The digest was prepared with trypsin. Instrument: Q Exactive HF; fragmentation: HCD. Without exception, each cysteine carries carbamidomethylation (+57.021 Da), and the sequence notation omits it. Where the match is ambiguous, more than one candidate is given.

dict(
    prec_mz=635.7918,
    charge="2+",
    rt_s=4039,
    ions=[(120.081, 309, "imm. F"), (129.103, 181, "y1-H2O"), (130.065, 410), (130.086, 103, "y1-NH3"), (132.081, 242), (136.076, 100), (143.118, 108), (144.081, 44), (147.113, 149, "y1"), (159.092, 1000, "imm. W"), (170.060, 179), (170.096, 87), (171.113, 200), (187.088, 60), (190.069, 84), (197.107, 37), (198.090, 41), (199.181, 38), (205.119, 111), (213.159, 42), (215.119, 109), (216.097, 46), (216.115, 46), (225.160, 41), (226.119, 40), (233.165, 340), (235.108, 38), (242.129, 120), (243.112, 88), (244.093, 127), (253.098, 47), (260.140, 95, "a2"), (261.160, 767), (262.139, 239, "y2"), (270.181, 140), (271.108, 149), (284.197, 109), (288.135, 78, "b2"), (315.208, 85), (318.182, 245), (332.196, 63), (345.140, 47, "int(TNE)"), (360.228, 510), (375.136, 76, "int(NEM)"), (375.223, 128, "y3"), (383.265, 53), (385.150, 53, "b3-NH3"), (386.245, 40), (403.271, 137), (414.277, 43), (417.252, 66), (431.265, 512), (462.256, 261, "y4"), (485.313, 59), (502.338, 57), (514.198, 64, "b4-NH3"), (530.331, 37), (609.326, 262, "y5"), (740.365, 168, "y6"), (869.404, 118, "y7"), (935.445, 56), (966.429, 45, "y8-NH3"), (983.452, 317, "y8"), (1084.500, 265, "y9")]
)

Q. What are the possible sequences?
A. WTNEMFSLDK - 99%

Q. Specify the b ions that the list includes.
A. b2.

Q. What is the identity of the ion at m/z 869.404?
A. At m/z 869.404 the ion is y7, which denotes the last 7 residues (EMFSLDK), charge 1+.